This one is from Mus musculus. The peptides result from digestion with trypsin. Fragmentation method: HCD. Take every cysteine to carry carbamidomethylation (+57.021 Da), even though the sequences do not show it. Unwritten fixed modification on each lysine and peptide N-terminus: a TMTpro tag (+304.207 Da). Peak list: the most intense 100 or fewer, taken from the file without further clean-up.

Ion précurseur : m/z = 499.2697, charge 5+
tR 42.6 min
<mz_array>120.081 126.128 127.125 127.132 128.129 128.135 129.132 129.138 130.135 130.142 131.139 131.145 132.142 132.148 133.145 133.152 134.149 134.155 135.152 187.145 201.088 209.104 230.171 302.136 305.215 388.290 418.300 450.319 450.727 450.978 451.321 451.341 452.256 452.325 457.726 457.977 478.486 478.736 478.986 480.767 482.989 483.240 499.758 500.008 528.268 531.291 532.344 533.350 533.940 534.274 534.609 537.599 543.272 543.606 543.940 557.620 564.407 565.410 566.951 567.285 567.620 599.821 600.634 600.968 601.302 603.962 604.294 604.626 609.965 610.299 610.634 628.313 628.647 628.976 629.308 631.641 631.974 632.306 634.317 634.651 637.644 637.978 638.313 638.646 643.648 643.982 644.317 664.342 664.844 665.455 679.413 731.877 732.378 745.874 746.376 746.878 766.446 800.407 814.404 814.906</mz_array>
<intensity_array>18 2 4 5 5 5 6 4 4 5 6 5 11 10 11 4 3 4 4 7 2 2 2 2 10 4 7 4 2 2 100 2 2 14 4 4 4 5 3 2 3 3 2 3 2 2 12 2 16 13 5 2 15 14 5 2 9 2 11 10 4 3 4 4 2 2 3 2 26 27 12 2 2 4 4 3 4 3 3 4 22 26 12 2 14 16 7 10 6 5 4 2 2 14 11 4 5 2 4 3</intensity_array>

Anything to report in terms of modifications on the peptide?
No, none to report.

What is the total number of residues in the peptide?
16 residues long.

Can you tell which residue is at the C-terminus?
Lysine, symbol K.

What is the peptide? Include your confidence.
LNFSHGTHEYHAETIK
How sure: 99%

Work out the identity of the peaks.
m/z 120.081: F immonium
m/z 126.128: reporter
m/z 127.125: reporter
m/z 127.132: reporter
m/z 128.129: reporter
m/z 128.135: reporter
m/z 129.132: reporter
m/z 129.138: reporter
m/z 130.135: reporter
m/z 130.142: reporter
m/z 131.139: reporter
m/z 131.145: reporter
m/z 132.142: reporter
m/z 132.148: reporter
m/z 133.145: reporter
m/z 133.152: reporter
m/z 134.149: reporter
m/z 134.155: reporter
m/z 135.152: reporter
m/z 201.088: int AE
m/z 209.104: int HA
m/z 302.136: int AET
m/z 305.215: intact tag
m/z 418.300: b1
m/z 451.321: y1
m/z 452.256: b5^2+
m/z 452.325: y1 13C
m/z 480.767: b6^2+
m/z 531.291: b7^2+
m/z 532.344: b2
m/z 533.350: b2 13C
m/z 543.272: b11^3+
m/z 543.606: b11^3+ 13C
m/z 543.940: b11^3+ 13C2
m/z 564.407: y2
m/z 565.410: y2 13C
m/z 566.951: b12^3+
m/z 567.285: b12^3+ 13C
m/z 567.620: b12^3+ 13C2
m/z 599.821: b8^2+
m/z 609.965: b13^3+
m/z 610.299: b13^3+ 13C
m/z 610.634: b13^3+ 13C2
m/z 643.648: b14^3+
m/z 643.982: b14^3+ 13C
m/z 644.317: b14^3+ 13C2
m/z 664.342: b9^2+
m/z 664.844: b9^2+ 13C
m/z 665.455: y3
m/z 679.413: b3
m/z 745.874: b10^2+
m/z 746.376: b10^2+ 13C
m/z 746.878: b10^2+ 13C2
m/z 766.446: b4
m/z 814.404: b11^2+
m/z 814.906: b11^2+ 13C

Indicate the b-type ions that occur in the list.
b1, b2, b3, b4, b5, b6, b7, b8, b9, b10, b11, b12, b13 and b14.

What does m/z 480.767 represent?
Peak m/z 480.767 -> b6^2+: the first 6 residues (LNFSHG), charge 2+.